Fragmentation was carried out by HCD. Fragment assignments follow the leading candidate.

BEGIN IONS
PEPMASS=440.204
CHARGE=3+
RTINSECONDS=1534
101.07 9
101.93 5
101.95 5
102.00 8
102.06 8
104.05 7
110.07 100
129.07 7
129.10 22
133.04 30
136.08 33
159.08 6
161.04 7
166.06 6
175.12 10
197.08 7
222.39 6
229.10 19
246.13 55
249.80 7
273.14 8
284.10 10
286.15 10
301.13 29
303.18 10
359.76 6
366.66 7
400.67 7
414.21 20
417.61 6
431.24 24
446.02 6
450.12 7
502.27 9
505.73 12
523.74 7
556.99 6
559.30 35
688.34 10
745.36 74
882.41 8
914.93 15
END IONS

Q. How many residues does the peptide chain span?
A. A total of 11 residues.

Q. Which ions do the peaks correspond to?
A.
175.12: y1
303.18: y2
431.24: y3
502.27: y4
559.30: y5
688.34: y6
745.36: y7
882.41: y8
286.15: y2-NH3
414.21: y3-NH3
133.04: a1
246.13: a2
129.07: int(GA)
273.14: int(YH-CO)
301.13: int(YH)
101.07: Q immonium
102.06: E immonium
110.07: H immonium
136.08: Y immonium

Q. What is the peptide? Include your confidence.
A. C[Carbamidomethyl]LYHGEGAQQR
How sure: 99%
Also possible: -

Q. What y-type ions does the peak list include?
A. y1, y2, y3, y4, y5, y6, y7 and y8.

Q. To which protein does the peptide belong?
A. Exportin-1 (XPO1, O14980), residues 34 to 44.